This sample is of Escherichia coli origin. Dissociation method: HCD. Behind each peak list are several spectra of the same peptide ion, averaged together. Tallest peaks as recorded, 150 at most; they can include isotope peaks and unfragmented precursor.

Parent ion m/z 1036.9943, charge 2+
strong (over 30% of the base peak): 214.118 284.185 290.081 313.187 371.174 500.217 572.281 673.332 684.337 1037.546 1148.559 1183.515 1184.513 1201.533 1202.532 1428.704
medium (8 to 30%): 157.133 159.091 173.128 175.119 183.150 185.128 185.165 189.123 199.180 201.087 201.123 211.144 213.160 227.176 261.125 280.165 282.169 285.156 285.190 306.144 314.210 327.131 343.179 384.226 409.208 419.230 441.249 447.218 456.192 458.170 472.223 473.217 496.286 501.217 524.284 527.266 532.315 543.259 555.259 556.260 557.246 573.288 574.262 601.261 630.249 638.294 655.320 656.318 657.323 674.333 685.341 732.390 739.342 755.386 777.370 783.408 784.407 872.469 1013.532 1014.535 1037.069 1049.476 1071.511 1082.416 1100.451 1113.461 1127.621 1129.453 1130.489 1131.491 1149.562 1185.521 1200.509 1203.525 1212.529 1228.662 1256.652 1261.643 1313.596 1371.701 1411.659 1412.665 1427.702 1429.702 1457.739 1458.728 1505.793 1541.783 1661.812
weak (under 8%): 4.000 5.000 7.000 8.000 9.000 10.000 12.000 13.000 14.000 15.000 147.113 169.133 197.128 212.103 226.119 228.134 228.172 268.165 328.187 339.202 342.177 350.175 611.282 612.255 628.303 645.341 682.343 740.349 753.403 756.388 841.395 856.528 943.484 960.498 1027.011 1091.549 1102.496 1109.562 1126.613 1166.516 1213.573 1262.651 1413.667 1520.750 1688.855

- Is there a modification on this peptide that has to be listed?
  Yes. On the peptide: carbamidomethylation on C15.

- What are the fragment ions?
  189.123  y(2) +VA
872.469  y(8)
943.484  y(9) +A
214.118  b(2) +VN
313.187  b(3) +V
384.226  b(4) +A
441.249  b(5) +G
572.281  b(6) +M
673.332  b(7) +T
1130.489  b(11)
1201.533  b(12) +A
1411.659  b(14) +PL
555.259  b(6)-NH3
655.320  b(7)-H2O
656.318  b(7)-NH3
1113.461  b(11)-NH3
1183.515  b(12)-H2O
1184.513  b(12)-NH3
645.341  a(7)
1102.496  a(11)
228.134  internal-VAG
285.156  internal-NVA
327.131  internal-PDN
342.177  internal-NVAG
371.174  internal-PLC[Carbamidomethyl]
458.170  internal-PDNM
500.217  internal-PLC[Carbamidomethyl]E
684.337  internal-PLC[Carbamidomethyl]EAI
501.217  internal-PLC[Carbamidomethyl]E iso1
556.260  b(6)-NH3 iso1
573.288  b(6) iso1
657.323  b(7)-NH3 iso1
674.333  b(7) iso1
685.341  internal-PLC[Carbamidomethyl]EAI iso1
1131.491  b(11) iso1
1185.521  b(12)-NH3 iso1
1202.532  b(12) iso1
1203.525  b(12) iso2
1412.665  b(14) iso1
1413.667  b(14) iso2

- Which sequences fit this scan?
  VNVAGMTPDNMAPLC[Carbamidomethyl]EAIVA
Chance of being right: 0.99

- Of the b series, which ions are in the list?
  b2, b3, b4, b5, b6, b7, b11, b12 and b14.

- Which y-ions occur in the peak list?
  y2, y8 and y9.

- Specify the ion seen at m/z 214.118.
  Peak at m/z 214.118, assigned b(2): the first 2 residues (VN), charge 1+.